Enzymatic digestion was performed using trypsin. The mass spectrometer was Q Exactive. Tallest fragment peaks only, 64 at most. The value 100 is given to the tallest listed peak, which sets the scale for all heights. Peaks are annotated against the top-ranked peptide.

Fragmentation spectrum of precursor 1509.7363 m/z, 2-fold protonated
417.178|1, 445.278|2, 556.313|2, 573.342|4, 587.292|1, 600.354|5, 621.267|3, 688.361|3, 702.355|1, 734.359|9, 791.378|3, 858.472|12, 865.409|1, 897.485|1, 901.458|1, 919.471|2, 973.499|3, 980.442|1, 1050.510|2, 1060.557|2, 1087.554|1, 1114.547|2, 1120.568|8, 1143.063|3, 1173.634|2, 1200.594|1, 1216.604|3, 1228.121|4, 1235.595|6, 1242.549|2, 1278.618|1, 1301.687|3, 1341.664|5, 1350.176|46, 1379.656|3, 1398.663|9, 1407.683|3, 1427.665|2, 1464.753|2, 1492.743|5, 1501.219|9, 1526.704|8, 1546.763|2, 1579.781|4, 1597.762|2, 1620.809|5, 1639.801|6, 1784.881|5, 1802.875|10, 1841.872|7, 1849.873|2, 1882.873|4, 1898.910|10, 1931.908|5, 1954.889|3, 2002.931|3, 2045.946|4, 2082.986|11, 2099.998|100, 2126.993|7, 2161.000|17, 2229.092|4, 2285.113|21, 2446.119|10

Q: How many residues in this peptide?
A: 27 residues long.

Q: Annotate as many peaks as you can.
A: 445.278 y4; 573.342 y5; 688.361 y6; 858.472 y8; 973.499 y9; 1120.568 y10; 1235.595 y11; 1398.663 y12; 1526.704 y13; 1639.801 y14; 1802.875 y15; 1931.908 y16; 2002.931 y17; 2099.998 y18; 1050.510 y18^2; 1114.547 y19^2; 2285.113 y20; 1143.063 y20^2; 1228.121 y22^2; 1350.176 y24^2; 1407.683 y25^2; 417.178 b4; 621.267 b6; 734.359 b7; 791.378 b8; 919.471 b9; 1087.554 b11; 1216.604 b12; 1379.656 b13; 1492.743 b14; 1620.809 b15; 1898.910 b17; 2045.946 b18; 2161.000 b19; 2446.119 b22; 556.313 y5-NH3; 1784.881 y15-H2O; 2082.986 y18-NH3; 1341.664 y24-NH3^2; 901.458 b9-H2O; 1427.665 b26-H2O^2; 1464.753 a14; 1501.219 parent-NH3^2; 600.354 internal-PFGLGK

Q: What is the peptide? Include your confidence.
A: GFDPFGLGKPAEYLQYDFDGLDQNLAK, 0.99